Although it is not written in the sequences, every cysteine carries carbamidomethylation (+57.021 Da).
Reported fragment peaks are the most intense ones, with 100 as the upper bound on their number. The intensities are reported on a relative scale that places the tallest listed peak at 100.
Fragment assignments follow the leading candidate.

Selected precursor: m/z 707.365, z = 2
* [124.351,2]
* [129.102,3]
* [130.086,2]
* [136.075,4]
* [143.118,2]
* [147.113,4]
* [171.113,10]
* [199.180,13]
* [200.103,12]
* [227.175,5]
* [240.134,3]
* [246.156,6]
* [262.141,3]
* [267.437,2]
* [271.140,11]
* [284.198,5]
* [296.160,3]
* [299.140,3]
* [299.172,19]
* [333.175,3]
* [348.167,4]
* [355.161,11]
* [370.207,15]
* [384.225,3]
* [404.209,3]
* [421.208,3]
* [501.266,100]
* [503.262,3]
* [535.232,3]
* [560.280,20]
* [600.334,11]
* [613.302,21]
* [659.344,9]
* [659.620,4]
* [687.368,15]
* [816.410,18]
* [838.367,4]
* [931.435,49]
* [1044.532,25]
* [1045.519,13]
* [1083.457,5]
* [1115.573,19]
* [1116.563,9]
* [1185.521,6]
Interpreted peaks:
* 147.11 = y1 +K
* 262.14 = y2 +D
* 333.18 = y3 +A
* 404.21 = y4 +A
* 501.27 = y5 +P
* 600.33 = y6 +V
* 687.37 = y7 +S
* 816.41 = y8 +E
* 931.44 = y9 +D
* 1044.53 = y10 +L
* 1115.57 = y11 +A
* 171.11 = b2 +VA
* 299.17 = b3 +Q
* 370.21 = b4 +A
* 129.10 = y1-H2O
* 130.09 = y1-NH3
* 613.30 = y12-H2O++
* 143.12 = a2
* 200.10 = int AQ
* 240.13 = int PAA
* 271.14 = int AQA
* 355.16 = int PAAD
* 384.23 = int AQAL
Ranking: {"VAQALDESVPAADK": "99%"}
Modified residues: none | Calculated monoisotopic mass: 1412.7147 Da | Intensity explained: 74% | Bonds covered: 12 of 13 | Precursor neutral mass: 1412.715 Da | Order not fixed by the main ion series: V1-A2

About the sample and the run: Proteins were cut into peptides with trypsin. Tandem mass spectra were obtained on Q Exactive by means of HCD fragmentation.